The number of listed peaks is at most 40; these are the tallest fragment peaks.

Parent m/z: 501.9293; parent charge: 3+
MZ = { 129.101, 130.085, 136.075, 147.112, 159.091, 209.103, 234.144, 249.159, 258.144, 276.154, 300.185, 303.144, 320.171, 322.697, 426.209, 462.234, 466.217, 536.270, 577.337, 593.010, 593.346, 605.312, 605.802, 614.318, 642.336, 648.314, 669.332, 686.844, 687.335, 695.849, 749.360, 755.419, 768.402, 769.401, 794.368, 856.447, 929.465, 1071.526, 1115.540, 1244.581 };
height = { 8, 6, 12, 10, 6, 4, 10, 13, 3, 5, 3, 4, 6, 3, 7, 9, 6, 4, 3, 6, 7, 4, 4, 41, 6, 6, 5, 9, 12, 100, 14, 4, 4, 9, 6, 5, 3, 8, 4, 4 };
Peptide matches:
1. LYRPPQTWWEK (prob. 0.99)
Modifications: none; Calculated mass: 1502.7670 Da; Mass error: -0.6 ppm; Share of listed intensity explained: 73%; Order not fixed by the main ion series: P4-Q6
Peaks accounted for:
129.101 y1-H2O
130.085 y1-NH3
136.075 imm Y
147.112 y1
159.091 imm W
249.159 a2
258.144 y2-H2O
276.154 y2
320.171 int. YR
462.234 y3
536.270 y8^2
605.312 y9-H2O^2
614.318 y9^2
648.314 y4
686.844 y10-H2O^2
687.335 y10-NH3^2
695.849 y10^2
749.360 y5
755.419 b6
1071.526 y8

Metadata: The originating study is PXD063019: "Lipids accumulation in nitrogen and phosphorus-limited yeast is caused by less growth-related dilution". The study's record names Yarrowia lipolytica and Rhodotorula toruloides. Experimental condition: strain: IFO0880; material: cells; method: label-free data-dependent acquisition, Orbitrap Fusion Lumos. Protein cleavage by trypsin. Fragmentation type: HCD.